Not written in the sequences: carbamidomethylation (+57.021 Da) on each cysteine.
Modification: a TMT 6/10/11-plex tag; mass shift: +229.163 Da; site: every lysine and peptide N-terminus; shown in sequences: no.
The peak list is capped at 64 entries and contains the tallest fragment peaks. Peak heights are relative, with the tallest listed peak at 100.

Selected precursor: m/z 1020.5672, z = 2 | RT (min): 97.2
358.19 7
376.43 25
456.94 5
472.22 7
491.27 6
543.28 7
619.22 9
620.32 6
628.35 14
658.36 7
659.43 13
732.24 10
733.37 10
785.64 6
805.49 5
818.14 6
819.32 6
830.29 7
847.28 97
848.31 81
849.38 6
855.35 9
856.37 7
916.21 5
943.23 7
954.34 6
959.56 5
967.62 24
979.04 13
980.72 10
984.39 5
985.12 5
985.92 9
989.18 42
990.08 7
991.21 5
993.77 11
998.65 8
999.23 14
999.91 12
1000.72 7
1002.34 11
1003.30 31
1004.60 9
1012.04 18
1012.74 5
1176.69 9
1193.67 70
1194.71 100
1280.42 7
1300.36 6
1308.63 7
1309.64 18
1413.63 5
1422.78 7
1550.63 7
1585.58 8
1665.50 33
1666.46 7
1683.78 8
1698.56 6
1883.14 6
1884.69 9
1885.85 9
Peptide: QNFIDPLQNLHDK
Confidence: secure, 99%
Could also be: none in contention
Matched intensity: 29%; Bonds covered: 8 of 12
Explained peaks: 376.43 y1 | 491.27 y2 | 628.35 y3 | 855.35 y5 | 1193.67 y8 | 1308.63 y9 | 472.22 b2 | 619.22 b3 | 732.24 b4 | 847.28 b5 | 1176.69 y8-NH3 | 830.29 b5-NH3 | 819.32 a5

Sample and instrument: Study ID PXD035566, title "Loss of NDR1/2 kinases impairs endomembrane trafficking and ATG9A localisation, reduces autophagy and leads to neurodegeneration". Sampled organism(s): Mus musculus. Sample conditions: strain: C57BL/6J background; material: hippocampus; time: postnatal day 20; extract: total proteome (phospho-enrichment flow-through), high-pH reversed-phase fraction; tmt mix: 5 control and 5 Ndr1/2 double knockout hippocampi; fraction: high-pH fraction 4. For digestion, trypsin was used. The fragmentation method was CID, and the measurements were made on Orbitrap Eclipse. Expect fragment mass errors of up to 0.5 m/z.